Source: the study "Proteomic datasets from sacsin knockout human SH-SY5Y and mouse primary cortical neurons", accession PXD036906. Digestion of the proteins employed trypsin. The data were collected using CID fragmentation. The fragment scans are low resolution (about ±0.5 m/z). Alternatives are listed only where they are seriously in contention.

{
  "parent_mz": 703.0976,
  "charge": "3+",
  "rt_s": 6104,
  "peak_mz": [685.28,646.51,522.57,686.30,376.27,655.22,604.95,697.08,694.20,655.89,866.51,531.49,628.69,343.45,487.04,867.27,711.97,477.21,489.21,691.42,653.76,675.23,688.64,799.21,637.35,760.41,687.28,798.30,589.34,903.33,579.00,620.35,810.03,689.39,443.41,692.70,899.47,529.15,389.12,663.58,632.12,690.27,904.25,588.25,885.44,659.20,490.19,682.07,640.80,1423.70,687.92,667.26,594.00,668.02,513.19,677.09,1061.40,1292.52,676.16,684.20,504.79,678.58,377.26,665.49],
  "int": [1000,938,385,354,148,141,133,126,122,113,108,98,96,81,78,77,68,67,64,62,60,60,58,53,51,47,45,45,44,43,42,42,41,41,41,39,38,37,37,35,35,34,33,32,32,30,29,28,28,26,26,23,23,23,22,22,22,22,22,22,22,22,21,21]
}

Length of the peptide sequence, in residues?
Number of residues: 16.

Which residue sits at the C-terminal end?
Lysine (K).

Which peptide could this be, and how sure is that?
[TMT6plex]-SIVSSSISAFTLPVIK[TMT6plex] [almost certain, 99%]

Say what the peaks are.
685.28 → y4
646.51 → b11-H2O(2+)
522.57 → b9-H2O(2+)
686.30 → y4 13C
376.27 → y1
655.22 → b11(2+)
604.95 → b10(2+)
697.08 → parent-H2O(3+)
694.20 → y11-H2O(2+) or y11-NH3(2+)
866.51 → b15(2+)
531.49 → b9(2+)
343.45 → y4(2+)
711.97 → b12(2+)
489.21 → y2
760.41 → b13(2+)
903.33 → b7
810.03 → b14(2+)
899.47 → y6
529.15 → b3
885.44 → b7-H2O
490.19 → y2 13C
1061.40 → b9
377.26 → y1 13C

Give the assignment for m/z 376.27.
You are looking at y1 at m/z 376.27, which corresponds to the last residue (K), charge 1+.

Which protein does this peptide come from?
Transmembrane protein 200A (Tmem200a, Q8C817), residues 279 to 294.